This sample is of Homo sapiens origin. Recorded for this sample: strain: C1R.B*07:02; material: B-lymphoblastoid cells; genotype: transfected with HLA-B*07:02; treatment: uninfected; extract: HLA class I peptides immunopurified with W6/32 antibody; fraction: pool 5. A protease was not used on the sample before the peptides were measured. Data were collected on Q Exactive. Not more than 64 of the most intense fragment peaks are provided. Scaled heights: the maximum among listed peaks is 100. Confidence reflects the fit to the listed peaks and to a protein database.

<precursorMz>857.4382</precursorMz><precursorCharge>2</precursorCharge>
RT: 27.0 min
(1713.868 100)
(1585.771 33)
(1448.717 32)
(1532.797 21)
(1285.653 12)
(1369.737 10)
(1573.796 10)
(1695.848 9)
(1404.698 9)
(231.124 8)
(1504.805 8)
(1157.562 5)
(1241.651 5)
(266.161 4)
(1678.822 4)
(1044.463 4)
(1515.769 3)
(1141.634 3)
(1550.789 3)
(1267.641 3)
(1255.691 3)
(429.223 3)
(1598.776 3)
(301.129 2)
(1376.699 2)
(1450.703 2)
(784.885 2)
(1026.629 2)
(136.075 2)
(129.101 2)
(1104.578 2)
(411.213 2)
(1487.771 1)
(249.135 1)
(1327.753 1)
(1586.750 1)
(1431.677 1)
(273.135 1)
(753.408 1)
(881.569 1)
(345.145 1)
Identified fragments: {"136.075": "Y immonium", "249.135": "b2-NH3", "266.161": "b2", "273.135": "internal-HY-CO", "301.129": "internal-HY", "345.145": "y2", "411.213": "b3-H2O", "429.223": "b3", "784.885": "y13-NH3 2+", "1026.629": "b8", "1044.463": "y9", "1141.634": "b9", "1157.562": "y10", "1255.691": "b10", "1267.641": "y11-H2O", "1285.653": "y11", "1369.737": "b12", "1431.677": "y12-NH3", "1448.717": "y12", "1504.805": "a13", "1515.769": "b13-NH3", "1532.797": "b13", "1585.771": "y13", "1713.868": "parent"}
Hits:
- KHYKIRSLDNGGYY	99%
Theoretical neutral mass: 1712.8635 Da
Matched intensity: 80%
Organism: Homo sapiens
Measured neutral mass: 1712.862 Da
Residues the ladder does not order: R6-L8